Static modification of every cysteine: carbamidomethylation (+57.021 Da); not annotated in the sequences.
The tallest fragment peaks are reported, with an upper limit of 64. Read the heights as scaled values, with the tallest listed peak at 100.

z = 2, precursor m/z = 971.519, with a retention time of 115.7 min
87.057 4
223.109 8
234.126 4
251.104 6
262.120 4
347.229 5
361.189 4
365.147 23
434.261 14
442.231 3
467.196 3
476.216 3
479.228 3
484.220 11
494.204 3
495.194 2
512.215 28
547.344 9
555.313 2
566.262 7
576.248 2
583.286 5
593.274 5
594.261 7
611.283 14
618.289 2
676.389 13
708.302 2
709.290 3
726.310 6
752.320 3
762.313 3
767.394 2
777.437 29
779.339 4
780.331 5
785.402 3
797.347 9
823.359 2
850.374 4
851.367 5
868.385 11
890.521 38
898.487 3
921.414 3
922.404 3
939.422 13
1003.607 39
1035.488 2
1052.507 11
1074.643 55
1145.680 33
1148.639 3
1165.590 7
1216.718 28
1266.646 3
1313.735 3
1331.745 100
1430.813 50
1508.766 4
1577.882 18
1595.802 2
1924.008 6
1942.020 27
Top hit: SYNFVDAAALLTELSTVK
Estimated confidence: 0.90
Not ruled out: none found
Mods: none | Explained intensity: 92% | Bond coverage: 14 of 17 | Protein: Large ribosomal subunit protein uL1 (rplA, A0A0D0TJ20) | Position in protein: 20-37 | Observed mass: 1941.023 Da | Order not shown by the fragments: S1-Y2, T16-K18
Ion assignments:
| m/z | ion |
|---|---|
| 347.229 | y3 |
| 434.261 | y4 |
| 547.344 | y5 |
| 676.389 | y6 |
| 777.437 | y7 |
| 890.521 | y8 |
| 1003.607 | y9 |
| 1074.643 | y10 |
| 1145.680 | y11 |
| 1216.718 | y12 |
| 1331.745 | y13 |
| 1430.813 | y14 |
| 1577.882 | y15 |
| 251.104 | b2 |
| 365.147 | b3 |
| 512.215 | b4 |
| 611.283 | b5 |
| 726.310 | b6 |
| 797.347 | b7 |
| 868.385 | b8 |
| 939.422 | b9 |
| 1052.507 | b10 |
| 1165.590 | b11 |
| 1266.646 | b12 |
| 1508.766 | b14 |
| 1595.802 | b15 |
| 1313.735 | y13-H2O |
| 494.204 | b4-H2O |
| 593.274 | b5-H2O |
| 594.261 | b5-NH3 |
| 708.302 | b6-H2O |
| 709.290 | b6-NH3 |
| 779.339 | b7-H2O |
| 850.374 | b8-H2O |
| 921.414 | b9-H2O |
| 922.404 | b9-NH3 |
| 1035.488 | b10-NH3 |
| 223.109 | a2 |
| 484.220 | a4 |
| 583.286 | a5 |
| 1942.020 | p |
| 234.126 | int. NF-CO |
| 262.120 | int. NF |
| 361.189 | int. NFV |
| 476.216 | int. NFVD |
| 87.057 | imm. N |

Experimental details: The sample was sourced from Pseudomonas fluorescens. The digesting enzyme was trypsin. MS used: TripleTOF 6600.